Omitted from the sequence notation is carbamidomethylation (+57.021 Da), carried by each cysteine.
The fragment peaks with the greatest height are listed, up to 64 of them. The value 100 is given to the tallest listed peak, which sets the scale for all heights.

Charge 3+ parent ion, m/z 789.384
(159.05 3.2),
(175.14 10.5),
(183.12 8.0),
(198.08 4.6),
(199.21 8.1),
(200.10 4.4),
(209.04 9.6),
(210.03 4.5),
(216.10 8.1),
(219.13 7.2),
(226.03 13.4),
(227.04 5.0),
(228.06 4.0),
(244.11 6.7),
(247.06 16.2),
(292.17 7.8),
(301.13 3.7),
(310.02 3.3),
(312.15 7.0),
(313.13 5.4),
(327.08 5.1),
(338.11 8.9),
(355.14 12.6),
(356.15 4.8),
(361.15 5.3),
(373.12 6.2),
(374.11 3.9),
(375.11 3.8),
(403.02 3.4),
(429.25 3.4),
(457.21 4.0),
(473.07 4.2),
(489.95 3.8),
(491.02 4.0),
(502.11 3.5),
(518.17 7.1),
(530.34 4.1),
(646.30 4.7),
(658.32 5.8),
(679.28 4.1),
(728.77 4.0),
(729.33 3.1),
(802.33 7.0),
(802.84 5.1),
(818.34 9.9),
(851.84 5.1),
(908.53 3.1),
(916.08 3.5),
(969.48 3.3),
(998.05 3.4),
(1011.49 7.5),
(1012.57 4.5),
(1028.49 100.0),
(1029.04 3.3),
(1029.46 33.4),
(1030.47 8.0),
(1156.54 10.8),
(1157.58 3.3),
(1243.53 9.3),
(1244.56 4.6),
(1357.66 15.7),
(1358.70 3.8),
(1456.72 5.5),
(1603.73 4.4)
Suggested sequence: ENEYQVFVNSKPICQFAHR
Confidence in the match: 99%
Mods: only the fixed ones; Theoretical neutral mass: 2365.1273 Da; Matched intensity: 57%; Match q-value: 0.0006; Precursor neutral mass: 2365.130 Da; Termini: one end was not made by the enzyme; Stretches of unproven order: E1-N2, P12-I13, F16-A17
Peak assignments:
175.14: y1+
312.15: y2+
530.34: y4+
658.32: y5+
818.34: y6+
1028.49: y8+
1156.54: y9+
1243.53: y10+
1357.66: y11+
679.28: y11++
1456.72: y12+
728.77: y12++
1603.73: y13+
802.33: y13++
851.84: y14++
916.08: y15++
244.11: b2+
373.12: b3+
1011.49: y8-NH3+
226.03: b2-H2O+
355.14: b3-H2O+
518.17: b4-H2O+
646.30: b5-H2O+
216.10: a2+
1012.57: y8-NH3+ iso1
1157.58: y9+ iso1
1244.56: y10+ iso1
1358.70: y11+ iso1

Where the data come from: Digestion of the proteins employed trypsin. Spectra were acquired by HCD fragmentation. Fragment masses are of low resolution, good to about 0.5 m/z.